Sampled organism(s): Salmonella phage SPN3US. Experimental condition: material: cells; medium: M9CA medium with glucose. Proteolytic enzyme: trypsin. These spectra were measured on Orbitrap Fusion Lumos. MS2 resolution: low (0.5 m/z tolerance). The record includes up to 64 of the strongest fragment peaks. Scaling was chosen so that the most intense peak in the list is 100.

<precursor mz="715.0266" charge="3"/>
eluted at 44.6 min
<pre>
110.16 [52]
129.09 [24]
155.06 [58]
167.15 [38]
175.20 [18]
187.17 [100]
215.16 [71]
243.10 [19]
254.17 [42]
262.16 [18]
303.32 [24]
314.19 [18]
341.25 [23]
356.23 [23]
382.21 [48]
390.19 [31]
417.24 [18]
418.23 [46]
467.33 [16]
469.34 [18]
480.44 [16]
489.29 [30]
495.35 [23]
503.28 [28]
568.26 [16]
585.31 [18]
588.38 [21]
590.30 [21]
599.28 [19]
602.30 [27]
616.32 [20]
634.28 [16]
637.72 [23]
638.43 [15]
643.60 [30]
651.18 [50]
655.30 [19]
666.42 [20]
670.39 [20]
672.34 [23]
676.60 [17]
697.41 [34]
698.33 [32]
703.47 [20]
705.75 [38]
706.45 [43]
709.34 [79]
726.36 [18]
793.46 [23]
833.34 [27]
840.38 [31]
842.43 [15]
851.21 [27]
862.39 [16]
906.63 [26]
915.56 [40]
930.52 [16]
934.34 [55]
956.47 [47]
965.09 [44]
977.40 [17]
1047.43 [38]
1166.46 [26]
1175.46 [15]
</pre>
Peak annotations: {"341.25": "y2", "655.30": "y5", "726.36": "y6", "840.38": "y7", "977.40": "y8", "489.29": "y8^2+", "793.46": "y13^2+", "851.21": "y14^2+", "915.56": "y15^2+", "965.09": "y16^2+", "215.16": "b2", "314.19": "b3", "672.34": "b6", "956.47": "b8", "1166.46": "b10", "129.09": "y1-H2O", "906.63": "y15-H2O^2+", "187.17": "a2", "110.16": "immonium H"}
Proposed peptides: {"DVVEDNRQPLHNALSNH(cam)K": 0.60, "DVVEDNRQPLHNALSNHK(cam)": 0.15}
Same sequence; the site is what is uncertain.
Measured neutral mass: 2142.058 Da